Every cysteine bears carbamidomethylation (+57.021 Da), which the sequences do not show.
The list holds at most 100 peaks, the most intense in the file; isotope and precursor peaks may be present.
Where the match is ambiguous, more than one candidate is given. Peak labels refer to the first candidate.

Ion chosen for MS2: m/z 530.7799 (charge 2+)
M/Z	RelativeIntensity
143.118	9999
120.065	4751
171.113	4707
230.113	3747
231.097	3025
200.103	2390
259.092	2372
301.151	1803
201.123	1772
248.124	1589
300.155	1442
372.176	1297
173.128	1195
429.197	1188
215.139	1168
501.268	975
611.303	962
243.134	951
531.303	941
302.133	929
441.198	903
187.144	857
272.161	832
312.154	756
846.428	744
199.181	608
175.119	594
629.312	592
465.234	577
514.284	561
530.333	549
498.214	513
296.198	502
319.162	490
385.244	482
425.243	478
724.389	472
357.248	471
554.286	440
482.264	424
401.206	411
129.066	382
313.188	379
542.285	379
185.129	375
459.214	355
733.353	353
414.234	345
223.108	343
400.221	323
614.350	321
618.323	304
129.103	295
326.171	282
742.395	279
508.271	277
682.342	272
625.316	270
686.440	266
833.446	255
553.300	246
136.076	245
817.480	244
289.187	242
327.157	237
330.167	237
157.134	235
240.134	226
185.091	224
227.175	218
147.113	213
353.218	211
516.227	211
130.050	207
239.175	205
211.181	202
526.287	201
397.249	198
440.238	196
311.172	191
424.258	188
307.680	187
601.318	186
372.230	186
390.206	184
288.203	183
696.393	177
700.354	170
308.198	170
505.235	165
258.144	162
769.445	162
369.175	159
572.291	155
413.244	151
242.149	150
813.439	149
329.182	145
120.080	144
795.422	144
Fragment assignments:
y1+ +T	120.065
y2+ +Q	248.124
y3+ +A	319.162
b2+ +GL	171.113
b3+ +E	300.155
b4+ +E	429.197
b5+ +L	542.285
b6+ +S	629.312
b7+ +L	742.395
b8+ +A	813.439
y2-H2O+	230.113
y2-NH3+	231.097
y3-H2O+	301.151
y3-NH3+	302.133
y4-H2O+	414.234
y5-H2O+	501.268
y6-H2O+	614.350
b6-H2O+	611.303
b7-H2O+	724.389
b8-H2O+	795.422
a2+	143.118
a3+	272.161
a4+	401.206
a5+	514.284
a6+	601.318
internal LA-CO	157.134
internal LS-CO	173.128
internal LA	185.129
internal AQ	200.103
internal LS	201.123
internal LE-CO	215.139
internal LE	243.134
internal EE	259.092
internal ELS-H2O	312.154
internal LAQ	313.188
internal ELS	330.167
internal LEE	372.176
internal LSLA	385.244
internal SLAQ	400.221
Match: GLEELSLAQT - high, 99%
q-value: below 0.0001
Species: Homo sapiens
Measured neutral mass: 1059.545 Da
Residues the ladder does not order: G1-L2

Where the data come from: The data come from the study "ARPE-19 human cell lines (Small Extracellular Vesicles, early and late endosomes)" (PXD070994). Species of origin: Homo sapiens. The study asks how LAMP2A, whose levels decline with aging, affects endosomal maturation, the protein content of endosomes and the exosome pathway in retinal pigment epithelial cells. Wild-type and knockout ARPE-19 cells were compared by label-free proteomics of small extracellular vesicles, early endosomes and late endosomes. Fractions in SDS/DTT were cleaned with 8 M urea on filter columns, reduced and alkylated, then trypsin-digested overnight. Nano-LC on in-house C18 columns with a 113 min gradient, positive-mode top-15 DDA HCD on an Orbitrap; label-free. Recorded for this sample: strain: ARPE-19; material: late endosomes; genotype: wild type. The digestion used trypsin. Acquisition was done on Q Exactive HF.